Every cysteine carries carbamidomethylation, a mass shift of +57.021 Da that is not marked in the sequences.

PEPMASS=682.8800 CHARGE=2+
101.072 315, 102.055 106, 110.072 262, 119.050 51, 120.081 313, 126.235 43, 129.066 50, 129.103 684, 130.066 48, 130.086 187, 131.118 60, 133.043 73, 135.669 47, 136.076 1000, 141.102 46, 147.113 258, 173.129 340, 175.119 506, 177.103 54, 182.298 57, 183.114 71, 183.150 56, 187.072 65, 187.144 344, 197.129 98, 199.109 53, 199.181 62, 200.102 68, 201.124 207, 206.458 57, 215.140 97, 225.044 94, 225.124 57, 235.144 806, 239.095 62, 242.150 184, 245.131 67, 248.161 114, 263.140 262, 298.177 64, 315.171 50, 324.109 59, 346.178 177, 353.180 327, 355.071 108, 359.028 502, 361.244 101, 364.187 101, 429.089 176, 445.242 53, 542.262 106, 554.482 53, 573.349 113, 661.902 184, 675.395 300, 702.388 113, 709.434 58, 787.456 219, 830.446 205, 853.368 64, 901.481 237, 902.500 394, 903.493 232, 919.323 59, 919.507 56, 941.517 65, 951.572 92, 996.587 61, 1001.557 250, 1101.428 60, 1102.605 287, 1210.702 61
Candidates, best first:
1. VYTVN[Deamidated]NVNVITK (leaning, 80%)
2. VYTVNN[Deamidated]VNVITK (doubtful, 10%)
Too few site-determining ions to place the modification firmly.
Protein match: Ankyrin repeat domain-containing protein 13A (ANKRD13A, Q8IZ07); Position in protein: 268-279; Taxon: Homo sapiens
Interpreted peaks (top candidate): 147.113 y_1 +K, 248.161 y_2 +T, 361.244 y_3 +I, 787.456 y_7, 902.500 y_8 +N[Deamidated], 1001.557 y_9 +V, 1102.605 y_10 +T, 263.140 b_2 +VY, 364.187 b_3 +T, 129.103 y_1-H2O, 130.086 y_1-NH3, 245.131 b_2-H2O, 346.178 b_3-H2O, 445.242 b_4-H2O, 235.144 a_2, 136.076 Imm-Y

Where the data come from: Sample species: Homo sapiens. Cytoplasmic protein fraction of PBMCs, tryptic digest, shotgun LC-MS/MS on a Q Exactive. Cleavage enzyme: trypsin. Acquired with HCD fragmentation.